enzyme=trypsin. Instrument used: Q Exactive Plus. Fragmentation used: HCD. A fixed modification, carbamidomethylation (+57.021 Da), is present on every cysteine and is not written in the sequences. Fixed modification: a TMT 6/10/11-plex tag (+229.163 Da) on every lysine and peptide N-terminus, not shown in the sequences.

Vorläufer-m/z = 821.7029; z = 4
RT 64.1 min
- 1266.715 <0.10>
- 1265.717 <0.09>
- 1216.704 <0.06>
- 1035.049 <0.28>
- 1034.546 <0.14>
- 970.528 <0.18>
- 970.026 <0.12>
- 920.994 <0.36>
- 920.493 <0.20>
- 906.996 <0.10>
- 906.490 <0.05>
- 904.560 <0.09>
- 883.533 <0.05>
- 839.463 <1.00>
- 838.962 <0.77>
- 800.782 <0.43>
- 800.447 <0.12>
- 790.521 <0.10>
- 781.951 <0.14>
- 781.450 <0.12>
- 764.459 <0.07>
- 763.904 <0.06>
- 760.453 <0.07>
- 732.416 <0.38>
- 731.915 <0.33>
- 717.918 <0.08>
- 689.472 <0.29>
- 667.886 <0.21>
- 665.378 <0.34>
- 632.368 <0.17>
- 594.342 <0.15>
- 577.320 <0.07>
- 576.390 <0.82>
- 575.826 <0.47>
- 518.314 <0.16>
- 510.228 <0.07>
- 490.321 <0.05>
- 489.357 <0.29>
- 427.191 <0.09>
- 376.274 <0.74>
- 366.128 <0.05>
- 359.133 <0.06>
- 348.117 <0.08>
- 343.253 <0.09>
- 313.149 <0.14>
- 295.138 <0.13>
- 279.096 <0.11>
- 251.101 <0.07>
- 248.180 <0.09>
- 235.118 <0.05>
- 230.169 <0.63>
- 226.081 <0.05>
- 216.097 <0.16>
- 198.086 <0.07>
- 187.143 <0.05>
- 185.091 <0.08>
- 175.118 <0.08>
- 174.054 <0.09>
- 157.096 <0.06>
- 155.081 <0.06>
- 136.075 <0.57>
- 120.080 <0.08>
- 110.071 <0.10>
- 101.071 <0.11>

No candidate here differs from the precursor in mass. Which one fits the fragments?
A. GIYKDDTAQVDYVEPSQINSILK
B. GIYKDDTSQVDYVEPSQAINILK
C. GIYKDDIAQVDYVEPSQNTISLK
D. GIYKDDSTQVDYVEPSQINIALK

Answer: C

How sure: 0.99
Peaks accounted for:
101.071: immonium Q
136.075: immonium Y
157.096: int PS-CO
185.091: int PS
198.086: int SQ-H2O
216.097: int SQ
230.169: intact tag
251.101: int DY-CO
279.096: int DY
295.138: int PSQ-H2O
313.149: int PSQ
376.274: y_1
427.191: int PSQN
489.357: y_2
518.314: b_5^2+
575.826: b_6^2+
576.390: y_3
632.368: b_7^2+
667.886: b_8^2+
689.472: y_4
731.915: b_9^2+
732.416: b_9^2+ iso1
781.450: b_10^2+
781.951: b_10^2+ iso1
790.521: y_5
838.962: b_11^2+
839.463: b_11^2+ iso1
904.560: y_6
920.493: b_12^2+
920.994: b_12^2+ iso1
970.026: b_13^2+
970.528: b_13^2+ iso1
1034.546: b_14^2+
1035.049: b_14^2+ iso1
1216.704: y_9